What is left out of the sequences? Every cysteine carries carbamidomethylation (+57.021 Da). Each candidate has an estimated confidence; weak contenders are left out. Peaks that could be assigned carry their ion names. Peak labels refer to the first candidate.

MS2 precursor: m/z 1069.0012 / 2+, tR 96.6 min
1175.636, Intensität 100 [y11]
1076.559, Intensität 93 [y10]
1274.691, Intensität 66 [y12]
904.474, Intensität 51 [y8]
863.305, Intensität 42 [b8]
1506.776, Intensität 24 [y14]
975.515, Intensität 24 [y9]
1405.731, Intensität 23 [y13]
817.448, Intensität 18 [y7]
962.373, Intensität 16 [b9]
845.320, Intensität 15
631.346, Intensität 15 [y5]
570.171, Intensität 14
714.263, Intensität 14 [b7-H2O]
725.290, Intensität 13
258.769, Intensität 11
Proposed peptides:
1. VDDDGETMVVTASSVEQNLK 0.90
Mods: none; Elemental formula: C87H145N23O37S; Theoretical neutral mass: 2135.9892 Da; Error: -0.7 ppm; Intensity explained: 90%; Bond coverage: 9 of 19; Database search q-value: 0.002; Taxon: Escherichia coli; Cleavage: one end was not made by the enzyme

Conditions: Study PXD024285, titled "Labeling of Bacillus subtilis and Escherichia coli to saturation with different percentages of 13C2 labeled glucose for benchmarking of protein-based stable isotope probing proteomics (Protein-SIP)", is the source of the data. Organisms in this study: Escherichia coli and Bacillus subtilis subsp. subtilis 6051-HGW. Recorded for this sample: strain: K12; material: cells; medium: M9 minimal medium with glucose; treatment: glucose-2-13C labeling; dose: 0% 13C2 glucose (natural abundance). The peptides come from proteins digested with trypsin. For these measurements the instrument was Q Exactive Plus and fragmentation was done by HCD.